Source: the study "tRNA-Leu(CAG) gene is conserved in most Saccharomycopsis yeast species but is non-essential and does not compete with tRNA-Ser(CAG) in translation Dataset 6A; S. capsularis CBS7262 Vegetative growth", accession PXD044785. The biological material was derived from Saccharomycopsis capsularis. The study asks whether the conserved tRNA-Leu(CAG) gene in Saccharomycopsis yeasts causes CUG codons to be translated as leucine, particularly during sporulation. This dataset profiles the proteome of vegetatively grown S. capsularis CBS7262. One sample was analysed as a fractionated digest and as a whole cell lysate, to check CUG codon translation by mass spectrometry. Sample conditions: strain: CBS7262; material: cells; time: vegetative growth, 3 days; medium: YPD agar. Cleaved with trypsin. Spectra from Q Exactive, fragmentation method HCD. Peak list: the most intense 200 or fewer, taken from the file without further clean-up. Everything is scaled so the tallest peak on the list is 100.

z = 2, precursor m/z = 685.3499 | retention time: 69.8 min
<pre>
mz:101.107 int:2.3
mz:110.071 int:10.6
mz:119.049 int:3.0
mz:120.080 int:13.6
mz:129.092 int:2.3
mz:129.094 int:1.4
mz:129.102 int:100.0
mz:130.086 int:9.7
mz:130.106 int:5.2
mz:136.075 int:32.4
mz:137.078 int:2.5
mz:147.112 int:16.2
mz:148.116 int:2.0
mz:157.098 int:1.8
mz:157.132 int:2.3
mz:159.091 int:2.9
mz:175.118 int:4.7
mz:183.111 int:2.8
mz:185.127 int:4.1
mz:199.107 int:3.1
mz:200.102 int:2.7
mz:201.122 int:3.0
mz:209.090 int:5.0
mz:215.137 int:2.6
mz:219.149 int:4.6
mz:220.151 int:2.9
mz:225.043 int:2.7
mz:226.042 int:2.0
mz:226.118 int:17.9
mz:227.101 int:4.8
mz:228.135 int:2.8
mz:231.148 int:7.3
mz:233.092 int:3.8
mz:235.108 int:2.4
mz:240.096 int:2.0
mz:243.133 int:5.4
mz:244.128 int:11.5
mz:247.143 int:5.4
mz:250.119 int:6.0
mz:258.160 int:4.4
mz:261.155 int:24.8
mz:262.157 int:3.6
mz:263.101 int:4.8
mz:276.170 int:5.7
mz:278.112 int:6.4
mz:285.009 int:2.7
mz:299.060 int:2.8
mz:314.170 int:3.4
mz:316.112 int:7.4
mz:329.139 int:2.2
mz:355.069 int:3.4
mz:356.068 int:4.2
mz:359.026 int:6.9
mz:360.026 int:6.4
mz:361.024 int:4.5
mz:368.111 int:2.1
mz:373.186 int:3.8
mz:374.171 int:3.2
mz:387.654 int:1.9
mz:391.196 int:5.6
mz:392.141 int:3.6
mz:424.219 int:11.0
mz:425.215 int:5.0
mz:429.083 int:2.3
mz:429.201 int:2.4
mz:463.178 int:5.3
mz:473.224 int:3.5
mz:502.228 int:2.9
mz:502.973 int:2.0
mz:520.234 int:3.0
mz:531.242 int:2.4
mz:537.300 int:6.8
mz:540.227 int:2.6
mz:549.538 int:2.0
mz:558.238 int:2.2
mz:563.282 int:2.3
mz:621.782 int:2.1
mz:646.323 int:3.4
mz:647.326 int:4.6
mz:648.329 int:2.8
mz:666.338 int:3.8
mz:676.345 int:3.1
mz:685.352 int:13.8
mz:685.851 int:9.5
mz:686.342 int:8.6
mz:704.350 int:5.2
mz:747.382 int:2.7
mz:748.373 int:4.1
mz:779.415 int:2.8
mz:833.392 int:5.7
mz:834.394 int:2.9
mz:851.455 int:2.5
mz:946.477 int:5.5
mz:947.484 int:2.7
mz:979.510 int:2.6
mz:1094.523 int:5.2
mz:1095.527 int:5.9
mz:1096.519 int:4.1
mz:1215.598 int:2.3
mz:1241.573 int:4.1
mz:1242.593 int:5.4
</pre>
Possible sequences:
- KFDEAIELYNK	0.99
PTMs: none
Molecular formula: C63H96N14O20
Theoretical neutral mass: 1368.6925 Da
Matched intensity: 60%
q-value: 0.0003
Residues the ladder does not order: none
Fragment assignments: 101.11: a1+ | 120.08: immonium F | 129.10: y1-H2O+ | 130.09: y1-NH3+ | 130.11: y1-H2O+ isotope | 136.08: immonium Y | 137.08: immonium Y isotope | 147.11: y1+ | 148.12: y1+ isotope | 244.13: y2-NH3+ | 258.16: b2-H2O+ | 261.16: y2+ | 262.16: y2+ isotope | 276.17: b2+ | 314.17: internal EAI | 316.11: internal DEA | 373.19: b3-H2O+ | 374.17: b3-NH3+ | 391.20: b3+ | 392.14: internal FDE | 424.22: y3+ | 463.18: internal FDEA | 502.23: b4-H2O+ | 520.23: b4+ | 537.30: y4+ | 666.34: y5+ | 676.35: precursor-H2O++ | 685.35: precursor++ | 685.85: precursor++ isotope | 704.35: b6+ | 779.42: y6+ | 833.39: b7+ | 834.39: b7+ isotope | 946.48: b8+ | 947.48: b8+ isotope | 979.51: y8+ | 1094.52: y9+ | 1095.53: y9+ isotope | 1241.57: y10+